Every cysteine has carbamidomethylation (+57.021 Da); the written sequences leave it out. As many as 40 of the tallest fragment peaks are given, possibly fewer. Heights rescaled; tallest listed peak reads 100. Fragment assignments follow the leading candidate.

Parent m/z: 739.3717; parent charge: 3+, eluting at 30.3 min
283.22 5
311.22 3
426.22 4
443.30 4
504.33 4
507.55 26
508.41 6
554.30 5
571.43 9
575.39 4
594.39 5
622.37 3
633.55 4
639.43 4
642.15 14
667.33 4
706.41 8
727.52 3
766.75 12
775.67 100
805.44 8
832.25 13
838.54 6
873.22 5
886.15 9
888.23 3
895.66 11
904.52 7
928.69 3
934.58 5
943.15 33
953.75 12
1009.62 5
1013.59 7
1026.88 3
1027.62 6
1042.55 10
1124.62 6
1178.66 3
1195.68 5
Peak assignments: {"642.15": "y11++", "775.67": "y14++ +PGI", "832.25": "y15++ +L", "953.75": "y17++ +DQ", "311.22": "b2 +YF", "426.22": "b3 +D", "554.30": "b4 +Q", "667.33": "b5 +L", "934.58": "b8 +PGI", "904.52": "b16++", "766.75": "y14-H2O++", "895.66": "b16-H2O++", "283.22": "a2", "639.43": "a5", "507.55": "y8++ or b9-H2O++"}
Peptide matches:
1. YFDQLPGIPGDHRPDVPHR (almost certain)
Modified residues: none
Formula: C100H146N30O28
Calculated monoisotopic mass: 2215.0923 Da
Error: +0.4 ppm
Matched intensity: 58%
Backbone bonds with an ion: 6 of 18

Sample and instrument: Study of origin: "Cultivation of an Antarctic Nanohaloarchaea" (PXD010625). Conditions of this sample: run type: fraction series; organism: Candidatus Nanohaloarchaeum antarcticus with Halorubrum lacusprofundi (enrichment co-culture); material: cells (whole cell protein extract); extract: SDS-PAGE gel slice, in-gel trypsin digest; fraction: gel slice 95-175 kDa. The sample was digested using trypsin. The instrument in this experiment was Orbitrap Fusion Lumos. Fragments were measured at unit resolution, so match them within 0.5 m/z.